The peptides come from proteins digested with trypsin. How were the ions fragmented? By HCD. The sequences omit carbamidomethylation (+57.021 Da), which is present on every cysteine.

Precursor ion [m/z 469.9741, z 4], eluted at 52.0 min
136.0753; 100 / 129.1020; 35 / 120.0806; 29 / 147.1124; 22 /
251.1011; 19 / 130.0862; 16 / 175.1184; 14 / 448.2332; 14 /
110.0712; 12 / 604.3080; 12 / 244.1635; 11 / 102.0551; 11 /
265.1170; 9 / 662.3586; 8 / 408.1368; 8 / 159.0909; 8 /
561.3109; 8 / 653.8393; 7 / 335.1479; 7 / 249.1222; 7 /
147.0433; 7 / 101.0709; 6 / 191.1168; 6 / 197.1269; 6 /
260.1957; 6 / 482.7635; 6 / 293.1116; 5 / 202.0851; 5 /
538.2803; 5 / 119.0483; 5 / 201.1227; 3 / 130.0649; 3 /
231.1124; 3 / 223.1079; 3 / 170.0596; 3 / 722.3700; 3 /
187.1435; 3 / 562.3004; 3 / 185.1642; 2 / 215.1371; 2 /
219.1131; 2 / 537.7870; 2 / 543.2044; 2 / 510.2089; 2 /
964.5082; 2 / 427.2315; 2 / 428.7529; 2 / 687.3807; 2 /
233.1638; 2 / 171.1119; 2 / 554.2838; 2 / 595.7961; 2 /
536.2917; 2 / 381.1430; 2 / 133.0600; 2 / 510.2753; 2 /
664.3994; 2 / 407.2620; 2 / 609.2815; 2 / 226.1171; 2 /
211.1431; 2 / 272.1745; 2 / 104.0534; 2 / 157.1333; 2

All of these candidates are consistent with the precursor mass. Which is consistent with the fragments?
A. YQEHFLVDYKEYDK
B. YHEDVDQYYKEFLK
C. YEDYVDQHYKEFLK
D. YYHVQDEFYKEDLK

Final answer: C, YEDYVDQHYKEFLK. Per candidate, the matched b and y ions number 1 for A, 4 for B, 10 for C and 2 for D.

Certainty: confident
Ion assignments:
101.0709,imm Q
102.0551,imm E
110.0712,imm H
120.0806,imm F
129.1020,y1-H2O
130.0862,y1-NH3
136.0753,imm Y
147.1124,y1
260.1957,y2
265.1170,a2
293.1116,b2
407.2620,y3
408.1368,b3
482.7635,y7++
537.7870,y8-H2O++
538.2803,y8-NH3++
595.7961,y9-NH3++
604.3080,y9++
653.8393,y10++
664.3994,y5
964.5082,y7